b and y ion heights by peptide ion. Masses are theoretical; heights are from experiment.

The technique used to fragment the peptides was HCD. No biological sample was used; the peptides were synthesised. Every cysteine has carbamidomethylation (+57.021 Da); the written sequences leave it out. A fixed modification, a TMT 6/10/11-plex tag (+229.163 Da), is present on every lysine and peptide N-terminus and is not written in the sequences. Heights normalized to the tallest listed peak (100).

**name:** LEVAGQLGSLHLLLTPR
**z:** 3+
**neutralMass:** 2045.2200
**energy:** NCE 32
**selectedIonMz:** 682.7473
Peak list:
(175.119,15) y1
(272.172,19) y2
(343.254,9) b1
(373.219,34) y3
(425.269,85) y7++
(472.297,13) b2
(481.811,15) y8++
(486.303,37) y4
(525.327,12) y9++
(553.838,19) y10++
(571.365,27) b3
(599.388,89) y5
(610.380,15) y11++
(642.402,42) b4
(667.885,100) b11++
(674.409,4) y12++
(699.424,25) b5
(702.920,5) y13++
(712.472,94) y6
(724.427,63) b12++
(780.969,46) b13++
(787.972,6) y15++
(827.482,95) b6
(837.511,23) b14++
(849.531,81) y7
(888.035,8) b15++
(940.567,19) b7
(962.615,16) y8
(997.588,14) b8
(1049.647,14) y9
(1084.620,33) b9
(1106.668,54) y10
(1197.704,35) b10
(1219.752,14) y11
(1404.832,3) y13
$$$$

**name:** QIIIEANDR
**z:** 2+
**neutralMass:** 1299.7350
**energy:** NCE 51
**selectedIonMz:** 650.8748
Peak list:
(175.119,63) y1
(290.146,5) y2
(358.229,100) b1
(404.189,3) y3
(471.313,71) b2
(475.226,17) y4
(584.397,46) b3
(604.269,5) y5
(697.481,11) b4
(717.353,4) y6
(826.524,4) b5
(830.437,2) y7
(943.521,2) y8
$$$$

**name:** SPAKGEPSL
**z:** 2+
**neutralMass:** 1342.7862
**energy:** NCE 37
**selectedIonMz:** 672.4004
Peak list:
(219.134,6) y2
(316.187,23) y3
(317.202,58) b1
(421.779,13) b4++
(450.289,9) b5++
(485.292,6) b3
(514.303,12) y8++
(514.811,100) b6++
(563.337,10) b7++
(606.853,18) b8++
(859.509,4) y6
(899.571,2) b5
(930.546,2) y7
(1027.599,24) y8
(1028.614,23) b6
$$$$